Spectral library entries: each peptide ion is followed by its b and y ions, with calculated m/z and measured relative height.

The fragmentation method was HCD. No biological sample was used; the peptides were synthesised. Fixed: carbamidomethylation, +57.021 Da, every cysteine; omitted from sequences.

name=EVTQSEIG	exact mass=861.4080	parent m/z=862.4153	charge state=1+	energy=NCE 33
- (189.123,41) y2
- (229.118,100) b2
- (330.166,84) b3
- (458.225,54) b4
- (533.257,11) y5
- (545.257,57) b5
- (674.299,27) b6

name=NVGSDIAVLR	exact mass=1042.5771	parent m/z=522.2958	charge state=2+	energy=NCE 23
- (175.119,1) y1
- (214.119,34) b2
- (271.140,2) b3
- (288.203,3) y2
- (358.172,1) b4
- (387.271,2) y3
- (458.309,7) y4
- (465.274,6) y9^2+
- (571.393,4) y5
- (686.420,5) y6
- (773.452,8) y7
- (830.473,100) y8

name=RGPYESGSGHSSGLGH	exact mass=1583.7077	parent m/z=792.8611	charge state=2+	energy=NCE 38
- (156.077,100) y1
- (213.098,79) y2
- (214.130,3) b2
- (326.182,10) y3
- (383.204,16) y4
- (470.236,13) y5
- (474.246,3) b4
- (514.731,24) b10^2+
- (557.268,12) y6
- (558.247,23) b11^2+
- (601.763,6) b12^2+
- (603.289,12) b5
- (630.274,30) b13^2+
- (686.816,4) b14^2+
- (690.321,4) b6
- (694.327,3) y7
- (715.326,9) b15^2+
- (747.342,3) b7
- (751.348,2) y8
- (834.374,6) b8
- (891.396,30) b9
- (895.402,1) y10
- (982.434,3) y11
- (1028.454,15) b10
- (1115.486,4) b11
- (1202.518,4) b12
- (1259.540,8) b13
- (1371.592,1) y14
- (1372.624,4) b14
- (1428.614,1) y15
- (1429.646,14) b15

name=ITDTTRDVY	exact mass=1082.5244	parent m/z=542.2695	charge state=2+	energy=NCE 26
- (182.081,55) y1
- (215.139,30) b2
- (281.150,2) y2
- (330.166,2) b3
- (402.198,4) b7^2+
- (451.733,6) b8^2+
- (485.727,3) y8^2+
- (653.325,10) y5
- (754.373,20) y6
- (803.389,10) b7
- (869.400,100) y7
- (902.458,23) b8
- (970.448,69) y8

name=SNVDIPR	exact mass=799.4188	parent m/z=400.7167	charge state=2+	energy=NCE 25
- (175.119,8) y1
- (202.082,91) b2
- (272.172,44) y2
- (300.179,4) y5^2+
- (301.151,7) b3
- (385.256,72) y3
- (416.178,4) b4
- (500.283,100) y4
- (599.351,73) y5
- (713.394,2) y6

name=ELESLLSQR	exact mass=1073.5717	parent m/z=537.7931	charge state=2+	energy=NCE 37
- (175.119,24) y1
- (243.134,21) b2
- (303.178,11) y2
- (372.177,2) b3
- (390.210,78) y3
- (459.209,1) b4
- (503.294,100) y4
- (616.378,38) y5
- (703.410,93) y6
- (832.452,76) y7
- (945.536,2) y8

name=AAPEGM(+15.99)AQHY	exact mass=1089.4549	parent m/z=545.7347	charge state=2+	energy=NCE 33
- (143.081,6) b2
- (182.081,3) y1
- (240.134,2) b3
- (319.140,18) y2
- (361.650,3) y6^2+
- (447.199,2) y3
- (474.698,100) y8^2+
- (510.216,3) y9^2+
- (518.236,4) y4
- (665.271,2) y5
- (722.293,31) y6
- (851.335,21) y7
- (948.388,14) y8

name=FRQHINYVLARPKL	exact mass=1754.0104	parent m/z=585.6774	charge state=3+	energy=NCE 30
- (257.179,12) y4^2+
- (285.151,9) b4^2+
- (292.698,6) y5^2+
- (341.693,11) b5^2+
- (349.240,5) y6^2+
- (398.714,84) b6^2+
- (398.774,3) y7^2+
- (432.235,2) b3
- (480.246,100) b7^2+
- (513.351,55) y4
- (529.780,47) b8^2+
- (537.327,4) y9^2+
- (569.294,35) b4
- (584.388,47) y5
- (621.841,6) b10^2+
- (682.378,11) b5
- (697.472,87) y6
- (796.421,6) b6
- (796.540,20) y7
- (959.604,9) y8
- (1058.553,8) b8
- (1073.647,11) y9
- (1242.674,2) b10